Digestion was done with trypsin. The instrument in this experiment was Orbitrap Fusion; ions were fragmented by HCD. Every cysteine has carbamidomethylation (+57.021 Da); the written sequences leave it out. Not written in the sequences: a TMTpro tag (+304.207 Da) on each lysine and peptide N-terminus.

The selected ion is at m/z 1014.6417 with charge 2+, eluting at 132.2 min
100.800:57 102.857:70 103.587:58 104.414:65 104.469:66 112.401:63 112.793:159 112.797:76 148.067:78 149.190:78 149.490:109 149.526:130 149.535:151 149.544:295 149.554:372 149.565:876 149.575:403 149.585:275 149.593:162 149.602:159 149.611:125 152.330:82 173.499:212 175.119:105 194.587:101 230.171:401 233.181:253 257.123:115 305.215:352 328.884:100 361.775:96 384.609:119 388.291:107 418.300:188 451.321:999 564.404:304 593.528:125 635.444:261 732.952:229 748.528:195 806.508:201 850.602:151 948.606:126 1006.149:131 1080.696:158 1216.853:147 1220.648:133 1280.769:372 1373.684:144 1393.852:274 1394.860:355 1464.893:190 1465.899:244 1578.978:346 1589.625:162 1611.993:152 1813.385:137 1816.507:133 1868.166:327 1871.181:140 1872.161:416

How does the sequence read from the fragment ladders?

Precursor neutral mass is 2027.269 Da (m/z 1014.6417, charge state 2+).

Take water plus a proton (19.018) as the start and read the y series from the C-terminus:
y1 451.321: +432.303 = K(+304.21)
y2 564.404: +113.083 = L/I
y3 635.444: +71.040 = A
y4 748.528: +113.084 = L/I
y6 948.606: +200.078 = a gap that may be A + E (this step gives no order)
End of the y ladder to MH+: 1079.67 = a gap that this step does not resolve

With a proton (1.007) as the starting point, the b ladder from the N-terminus reads:
b1 418.300: +417.293 = L/I with the terminal +304.21
b2 850.602: +432.302 = K(+304.21)
b4 1080.696: +230.094 = a gap that may be E + T, or M + V (this step gives no order)
b6 1280.769: +200.073 = a gap that may be A + E (this step gives no order)
b7 1393.852: +113.083 = L/I
b8 1464.893: +71.041 = A
What remains between the final b ion and the whole peptide (MH+, less water)? 545.37 = a gap that may be K(+304.21) + L/I (this step gives no order)

Result: LK<gap 230.094><gap 200.073>LALK, incomplete where a mass is shown. L is written for L/I.

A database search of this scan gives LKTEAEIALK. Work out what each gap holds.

The gap of 230.094 is TE, calculated 230.090.
The gap of 200.073 is AE, calculated 200.080.
Its calculated mass is 2027.281 Da, and the precursor gives 2027.269.

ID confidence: 0.90
What each peak is:
- y1, 451.32
- b6, 1280.77
- b7 M+1, 1394.86
- whole tag, 305.22
- y2, 564.40
- b7, 1393.85
- y3, 635.44
- b8 M+1, 1465.90
- b8^2+, 732.95
- y4, 748.53
- b8, 1464.89
- b1, 418.30
- b4, 1080.70
- b2, 850.60
- y6, 948.61